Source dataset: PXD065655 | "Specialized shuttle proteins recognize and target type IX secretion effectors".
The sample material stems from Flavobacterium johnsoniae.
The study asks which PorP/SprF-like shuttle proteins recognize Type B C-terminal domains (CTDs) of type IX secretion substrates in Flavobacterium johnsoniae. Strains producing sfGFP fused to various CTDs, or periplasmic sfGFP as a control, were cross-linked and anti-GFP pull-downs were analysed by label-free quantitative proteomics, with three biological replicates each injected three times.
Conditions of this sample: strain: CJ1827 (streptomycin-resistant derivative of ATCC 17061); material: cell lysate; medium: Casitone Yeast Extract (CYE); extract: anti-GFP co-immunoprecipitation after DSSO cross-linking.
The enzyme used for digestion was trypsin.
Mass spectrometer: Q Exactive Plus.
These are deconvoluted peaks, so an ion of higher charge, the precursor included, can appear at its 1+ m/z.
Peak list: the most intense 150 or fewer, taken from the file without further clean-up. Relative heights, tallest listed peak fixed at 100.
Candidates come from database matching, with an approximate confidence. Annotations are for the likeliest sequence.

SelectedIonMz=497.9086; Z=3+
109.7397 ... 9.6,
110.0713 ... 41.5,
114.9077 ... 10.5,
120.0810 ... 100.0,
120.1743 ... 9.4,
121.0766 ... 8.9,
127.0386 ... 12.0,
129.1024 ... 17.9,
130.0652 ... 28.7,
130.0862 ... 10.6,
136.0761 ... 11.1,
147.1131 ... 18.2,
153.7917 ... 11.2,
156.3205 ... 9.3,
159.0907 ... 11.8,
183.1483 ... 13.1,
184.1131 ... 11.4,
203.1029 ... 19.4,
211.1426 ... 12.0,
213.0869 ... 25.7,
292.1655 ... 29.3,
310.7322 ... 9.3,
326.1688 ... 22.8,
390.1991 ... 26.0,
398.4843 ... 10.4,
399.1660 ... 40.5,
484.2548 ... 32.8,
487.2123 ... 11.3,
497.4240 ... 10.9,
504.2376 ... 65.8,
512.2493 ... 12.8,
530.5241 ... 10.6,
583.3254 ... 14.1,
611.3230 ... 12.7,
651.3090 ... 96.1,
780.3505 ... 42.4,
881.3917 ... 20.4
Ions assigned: 120.0810 = imm. F, 129.1024 = y1-H2O, 130.0652 = y2-NH3^2+, 130.0862 = y1-NH3, 147.1131 = y1, 159.0907 = imm. W, 183.1483 = a2, 211.1426 = b2, 213.0869 = internal-PD, 326.1688 = b3, 390.1991 = y3, 399.1660 = internal-PDW, 484.2548 = a4, 487.2123 = y4-NH3, 504.2376 = y4, 512.2493 = b4, 583.3254 = a5, 611.3230 = b5, 651.3090 = y5, 780.3505 = y6, 881.3917 = y7
Rank 1: LPDWVTEFNNEK
Est. probability: 99%
Formula: C68H98N16O22 | Calculated mass: 1490.7042 Da | Precursor mass error: -0.1 ppm | Matched intensity: 74% | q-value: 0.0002 | Observed mass: 1490.704 Da